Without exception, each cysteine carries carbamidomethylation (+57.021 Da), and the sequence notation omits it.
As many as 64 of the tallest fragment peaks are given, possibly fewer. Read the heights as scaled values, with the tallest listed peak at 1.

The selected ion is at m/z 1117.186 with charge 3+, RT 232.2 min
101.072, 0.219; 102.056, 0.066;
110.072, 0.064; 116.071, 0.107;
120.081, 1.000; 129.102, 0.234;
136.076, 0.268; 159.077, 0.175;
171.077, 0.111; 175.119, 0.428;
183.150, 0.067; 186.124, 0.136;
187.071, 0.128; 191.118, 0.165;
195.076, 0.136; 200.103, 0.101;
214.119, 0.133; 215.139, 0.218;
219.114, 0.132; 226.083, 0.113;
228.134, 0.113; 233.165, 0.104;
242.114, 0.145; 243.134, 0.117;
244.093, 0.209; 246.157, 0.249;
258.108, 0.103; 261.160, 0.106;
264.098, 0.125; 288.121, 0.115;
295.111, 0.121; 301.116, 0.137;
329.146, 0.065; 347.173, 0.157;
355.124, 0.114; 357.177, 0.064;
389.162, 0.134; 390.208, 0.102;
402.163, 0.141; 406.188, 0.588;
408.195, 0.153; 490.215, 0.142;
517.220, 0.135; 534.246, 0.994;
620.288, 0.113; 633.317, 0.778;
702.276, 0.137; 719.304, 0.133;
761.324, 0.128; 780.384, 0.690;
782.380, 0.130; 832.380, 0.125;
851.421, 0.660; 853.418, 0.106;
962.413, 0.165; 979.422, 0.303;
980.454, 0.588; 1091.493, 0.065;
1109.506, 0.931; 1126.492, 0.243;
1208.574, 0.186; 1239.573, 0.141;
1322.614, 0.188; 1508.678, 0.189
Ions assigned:
m/z 175.119: y1
m/z 246.157: y2
m/z 406.188: y3
m/z 534.246: y4
m/z 633.317: y5
m/z 780.384: y6
m/z 851.421: y7
m/z 980.454: y8
m/z 1109.506: y9
m/z 1208.574: y10
m/z 1322.614: y11
m/z 1508.678: y13
m/z 219.114: b2
m/z 347.173: b3
m/z 719.304: b6
m/z 832.380: b7
m/z 979.422: b8
m/z 1126.492: b9
m/z 1239.573: b10
m/z 389.162: y3-NH3
m/z 517.220: y4-NH3
m/z 1091.493: y9-H2O
m/z 702.276: b6-NH3
m/z 191.118: a2
m/z 159.077: SA internal
m/z 186.124: NV-CO internal
m/z 187.071: GE internal
m/z 200.103: AQ internal
m/z 214.119: NV internal
m/z 215.139: LT internal
m/z 226.083: EN-H2O internal
m/z 228.134: VQ internal
m/z 233.165: FL-CO internal
m/z 243.134: EL internal
m/z 244.093: EN internal
m/z 258.108: QE internal
m/z 261.160: FL internal
m/z 288.121: TGE internal
m/z 295.111: M[+15.9949]F internal
m/z 301.116: GEN internal
m/z 329.146: AQE internal
m/z 357.177: NEL internal
m/z 402.163: TGEN internal
m/z 408.195: LM[+15.9949]F internal
m/z 101.072: imm(Q)
m/z 102.056: imm(E)
m/z 120.081: imm(F)
Possible sequences:
1. FAQENELM[+15.9949]FLETSALTGENVEEAFVQCAR: 99%
Formula: C144H221N37O51S2
Species: Homo sapiens

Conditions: The sample was sourced from Homo sapiens. Sample details: material: primary fibroblasts; treatment: untreated control; extract: cytoplasmic fraction; method: LC-MS/MS data-dependent, Q Exactive, label-free. Proteolytic enzyme: trypsin. The experiment used HCD for fragmentation.